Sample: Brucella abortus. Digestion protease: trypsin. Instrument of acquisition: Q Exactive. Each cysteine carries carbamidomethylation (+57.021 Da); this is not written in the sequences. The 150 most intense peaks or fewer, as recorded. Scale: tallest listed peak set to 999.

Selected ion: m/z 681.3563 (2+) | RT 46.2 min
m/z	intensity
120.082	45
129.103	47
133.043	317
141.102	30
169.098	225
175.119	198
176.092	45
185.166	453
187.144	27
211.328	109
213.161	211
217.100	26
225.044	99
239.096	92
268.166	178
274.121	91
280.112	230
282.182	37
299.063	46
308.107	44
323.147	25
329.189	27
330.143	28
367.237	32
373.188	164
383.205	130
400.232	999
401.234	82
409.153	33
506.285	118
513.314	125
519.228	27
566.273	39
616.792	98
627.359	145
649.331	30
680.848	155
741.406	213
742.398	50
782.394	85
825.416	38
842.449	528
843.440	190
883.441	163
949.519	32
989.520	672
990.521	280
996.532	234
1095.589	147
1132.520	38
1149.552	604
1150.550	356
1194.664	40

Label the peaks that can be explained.
y1 +R 175.12, y3 +PQ 400.23, y4 +I 513.31, y5 +N 627.36, y6 +N 741.41, y7 +T 842.45, y8 +F 989.52, y9 +C 1149.55, b2 +VL 213.16, b3 +C 373.19, y3-NH3 383.21, y7-NH3 825.42, y9-NH3 1132.52, y9-H2O^2+ 566.27, a2 185.17, internal LC 274.12, internal CF-CO 280.11, internal CF 308.11, internal TNN 330.14, internal CFT 409.15, imm. F 120.08, imm. C(cam) 133.04, y3 13C 401.23, y8 13C 990.52, y9 13C 1150.55

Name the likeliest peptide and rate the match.
VLCFTNNIPQR
Confidence: confident

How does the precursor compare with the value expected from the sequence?
Against the calculated m/z of 681.3534, the error is +4.3 ppm.